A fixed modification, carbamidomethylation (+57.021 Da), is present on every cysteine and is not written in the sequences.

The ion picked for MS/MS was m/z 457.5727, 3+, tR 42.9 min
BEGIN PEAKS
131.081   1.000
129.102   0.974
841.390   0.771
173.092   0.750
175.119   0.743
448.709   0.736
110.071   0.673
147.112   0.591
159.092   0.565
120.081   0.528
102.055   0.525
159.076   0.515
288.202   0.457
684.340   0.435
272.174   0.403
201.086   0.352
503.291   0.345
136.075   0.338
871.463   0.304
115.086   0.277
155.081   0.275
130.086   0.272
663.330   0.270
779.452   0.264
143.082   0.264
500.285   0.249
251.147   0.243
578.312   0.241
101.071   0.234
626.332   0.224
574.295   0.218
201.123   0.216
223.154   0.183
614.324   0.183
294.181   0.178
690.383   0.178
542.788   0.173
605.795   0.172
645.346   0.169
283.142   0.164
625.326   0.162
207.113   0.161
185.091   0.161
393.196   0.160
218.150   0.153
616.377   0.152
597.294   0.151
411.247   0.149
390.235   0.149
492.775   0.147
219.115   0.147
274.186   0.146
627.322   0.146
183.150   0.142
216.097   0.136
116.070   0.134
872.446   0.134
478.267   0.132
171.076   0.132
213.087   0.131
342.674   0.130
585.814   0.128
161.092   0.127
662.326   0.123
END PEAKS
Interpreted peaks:
102.055 E immonium
129.102 y1-H2O
130.086 y1-NH3
147.112 y1
159.092 W immonium
173.092 a2
201.086 b2
201.123 y2-NH3
218.150 y2
492.775 y9 2+
500.285 y5
585.814 y10 2+
597.294 y6-NH3
614.324 y6
871.463 y8
Assignment: AEWIEKNPNAAK
Posterior probability: 99%
Chemical formula: C61H95N17O19
Theoretical neutral mass: 1369.6990 Da
Precursor mass error: -2.0 ppm
Share of listed intensity explained: 29%
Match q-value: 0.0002
Precursor neutral mass: 1369.696 Da
Residues the ladder does not order: A1-E2, E5-K6, P8-A10

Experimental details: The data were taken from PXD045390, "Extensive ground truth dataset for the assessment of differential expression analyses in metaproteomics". The digest was prepared with trypsin. Peptides were fragmented with HCD and the spectra were recorded on Orbitrap Exploris 480.